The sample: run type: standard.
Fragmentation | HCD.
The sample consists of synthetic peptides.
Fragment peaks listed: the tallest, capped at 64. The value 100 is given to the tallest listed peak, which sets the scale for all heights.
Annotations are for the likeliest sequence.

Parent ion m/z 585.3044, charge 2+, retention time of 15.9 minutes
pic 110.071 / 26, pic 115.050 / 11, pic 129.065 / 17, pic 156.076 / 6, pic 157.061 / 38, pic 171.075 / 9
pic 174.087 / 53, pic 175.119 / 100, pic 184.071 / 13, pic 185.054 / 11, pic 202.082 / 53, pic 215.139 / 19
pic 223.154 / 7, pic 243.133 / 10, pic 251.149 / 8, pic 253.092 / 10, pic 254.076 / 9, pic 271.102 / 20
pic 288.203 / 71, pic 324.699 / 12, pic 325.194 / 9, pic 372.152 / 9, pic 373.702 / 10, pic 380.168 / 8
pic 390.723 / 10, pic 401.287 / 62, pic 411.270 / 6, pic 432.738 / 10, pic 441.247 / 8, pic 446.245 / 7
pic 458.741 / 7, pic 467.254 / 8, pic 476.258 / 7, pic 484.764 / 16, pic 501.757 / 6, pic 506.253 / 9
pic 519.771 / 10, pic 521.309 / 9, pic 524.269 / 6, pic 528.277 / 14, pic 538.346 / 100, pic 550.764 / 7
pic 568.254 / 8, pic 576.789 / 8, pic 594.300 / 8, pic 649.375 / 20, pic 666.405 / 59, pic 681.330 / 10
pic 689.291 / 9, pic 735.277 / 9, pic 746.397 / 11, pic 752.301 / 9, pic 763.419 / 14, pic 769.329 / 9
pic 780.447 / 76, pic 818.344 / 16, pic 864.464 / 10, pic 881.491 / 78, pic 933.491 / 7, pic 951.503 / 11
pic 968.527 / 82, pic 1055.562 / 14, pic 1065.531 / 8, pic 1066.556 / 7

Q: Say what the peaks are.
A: 175.119: y_1 | 288.203: y_2 | 401.287: y_3 | 538.346: y_4 | 666.405: y_5 | 780.447: y_6 | 390.723: y_6^2+ | 881.491: y_7 | 441.247: y_7^2+ | 968.527: y_8 | 484.764: y_8^2+ | 1055.562: y_9 | 528.277: y_9^2+ | 202.082: b_2 | 769.329: b_7 | 649.375: y_5-NH3 | 325.194: y_5-NH3^2+ | 763.419: y_6-NH3 | 864.464: y_7-NH3 | 432.738: y_7-NH3^2+ | 951.503: y_8-NH3 | 476.258: y_8-NH3^2+ | 519.771: y_9-NH3^2+ | 184.071: b_2-H2O | 185.054: b_2-NH3 | 271.102: b_3-H2O | 372.152: b_4-H2O | 752.301: b_7-NH3 | 174.087: a_2 | 576.789: parent-NH3^2+ | 223.154: int HI-CO | 251.149: int HI | 380.168: int NQH | 110.071: immonium H

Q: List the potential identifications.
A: NSSTNQHIIR (very high, 99%)

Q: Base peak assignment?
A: You are looking at y_4 at m/z 538.346, which corresponds to the last 4 residues (HIIR), charge 1+.

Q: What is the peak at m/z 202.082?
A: The signal at m/z 202.082 is annotated b_2: the first 2 residues (NS), charge 1+.

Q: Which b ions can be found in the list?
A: b2 and b7.

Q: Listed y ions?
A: y1, y2, y3, y4, y5, y6, y7, y8 and y9.